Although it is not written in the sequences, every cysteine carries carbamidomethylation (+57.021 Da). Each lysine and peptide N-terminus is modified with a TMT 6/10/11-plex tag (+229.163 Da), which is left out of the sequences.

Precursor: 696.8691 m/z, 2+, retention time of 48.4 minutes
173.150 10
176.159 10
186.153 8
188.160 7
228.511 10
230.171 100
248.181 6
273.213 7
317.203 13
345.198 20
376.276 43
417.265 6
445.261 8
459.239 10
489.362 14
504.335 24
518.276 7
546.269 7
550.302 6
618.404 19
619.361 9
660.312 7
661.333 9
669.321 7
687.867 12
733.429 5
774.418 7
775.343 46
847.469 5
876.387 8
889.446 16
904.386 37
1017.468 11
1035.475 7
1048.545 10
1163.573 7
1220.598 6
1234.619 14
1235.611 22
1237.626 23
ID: DNSNDEIK
How sure: 0.99
Modifications: only the fixed ones
Theoretical neutral mass: 1391.7298 Da
Precursor error: -4.4 ppm
Bond coverage: 7 of 7
Protein match: Cargo-transport protein YPP1 (YPP1, P46951)
Organism: Saccharomyces cerevisiae
Measured neutral mass: 1391.724 Da
Peptide ends: one end was not made by the enzyme
Order taken from the database: none
Peak identities:
230.17  intact tag
775.34  b5
376.28  y1
904.39  b6
345.20  b1
618.40  y3
489.36  y2
317.20  a1
687.87  precursor-H2O++
1017.47  b7
1048.55  y7
459.24  b2
876.39  a6
660.31  b4
518.28  a3
546.27  b3
733.43  y4
847.47  y5

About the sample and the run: The sample under study is from Saccharomyces cerevisiae. The sample: strain: BY4743 (diploid); material: isolated nuclei. Digestion enzyme: trypsin. Instrument = Q Exactive.